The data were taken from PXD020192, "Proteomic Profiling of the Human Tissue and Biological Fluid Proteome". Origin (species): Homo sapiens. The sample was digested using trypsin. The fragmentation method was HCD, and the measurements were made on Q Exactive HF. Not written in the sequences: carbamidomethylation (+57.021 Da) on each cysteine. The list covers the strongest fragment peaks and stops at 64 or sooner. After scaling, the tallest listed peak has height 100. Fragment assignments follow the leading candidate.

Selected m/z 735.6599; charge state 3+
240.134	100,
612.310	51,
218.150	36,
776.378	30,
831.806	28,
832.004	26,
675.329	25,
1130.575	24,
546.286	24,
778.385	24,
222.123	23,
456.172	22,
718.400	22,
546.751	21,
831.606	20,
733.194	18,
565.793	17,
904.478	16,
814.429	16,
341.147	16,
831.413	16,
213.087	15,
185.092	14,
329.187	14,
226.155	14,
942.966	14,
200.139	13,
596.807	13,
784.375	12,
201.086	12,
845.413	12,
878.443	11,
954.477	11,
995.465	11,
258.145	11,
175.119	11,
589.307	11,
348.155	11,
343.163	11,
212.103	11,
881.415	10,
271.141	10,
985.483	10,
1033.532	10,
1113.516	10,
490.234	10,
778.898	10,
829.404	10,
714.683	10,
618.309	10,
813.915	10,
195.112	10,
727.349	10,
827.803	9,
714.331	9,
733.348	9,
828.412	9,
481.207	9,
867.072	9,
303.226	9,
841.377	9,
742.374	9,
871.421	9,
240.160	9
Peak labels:
175.119 y1
212.103 b3
329.187 y3
546.751 y12^2
612.310 y6
727.349 y7
881.415 y9
995.465 y11
Likeliest peptide: GGPVGCSEAGGPSPGGPGDPGEGPR [90%]
PTMs: only the fixed ones
Explained intensity: 13%
Bond coverage: 8 of 24
Protein match: Aspartate beta-hydroxylase domain-containing protein 1 (ASPHD1, Q5U4P2)
Protein's organism: Homo sapiens